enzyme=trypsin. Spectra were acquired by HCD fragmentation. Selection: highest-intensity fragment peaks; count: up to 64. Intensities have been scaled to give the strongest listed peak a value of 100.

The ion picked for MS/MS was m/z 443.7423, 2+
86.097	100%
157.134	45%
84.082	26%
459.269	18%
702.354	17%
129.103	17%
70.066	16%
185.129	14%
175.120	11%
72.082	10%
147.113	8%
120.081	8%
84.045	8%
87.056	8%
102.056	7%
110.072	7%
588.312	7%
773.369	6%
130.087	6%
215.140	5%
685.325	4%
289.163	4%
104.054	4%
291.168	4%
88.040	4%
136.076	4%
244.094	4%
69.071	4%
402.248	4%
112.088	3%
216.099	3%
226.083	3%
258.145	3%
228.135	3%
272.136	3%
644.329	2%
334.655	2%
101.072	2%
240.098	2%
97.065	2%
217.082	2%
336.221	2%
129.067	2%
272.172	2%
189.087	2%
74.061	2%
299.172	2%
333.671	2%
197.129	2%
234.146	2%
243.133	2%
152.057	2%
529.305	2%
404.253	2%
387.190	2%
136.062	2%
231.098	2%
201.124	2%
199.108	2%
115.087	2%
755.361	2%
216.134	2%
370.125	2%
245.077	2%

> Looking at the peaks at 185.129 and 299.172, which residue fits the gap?
The distance between the peaks is 114.043, which fits the residue mass of asparagine (N), 114.043.

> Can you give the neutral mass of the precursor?
The calculation (m/z − 1.00728) × 2 returns 885.470 Da.

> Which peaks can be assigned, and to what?
Imm-E-H2O at 84.045 | Imm-L/I at 86.097 | Imm-N at 87.056 | Imm-E at 102.056 | Imm-R-NH3 at 112.088 | a2 at 157.134 | y1 at 175.120 | b2 at 185.129 | internal-NE-CO at 216.099 | internal-NE-H2O at 226.083 | internal-LN at 228.135 | internal-NE at 244.094 | y2-NH3 at 272.136 | y2 at 289.163 | b3 at 299.172 | y3 at 402.248 | y4 at 459.269 | y5 at 588.312 | y6-NH3 at 685.325 | y6 at 702.354

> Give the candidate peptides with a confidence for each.
  ALNEGINR | 0.99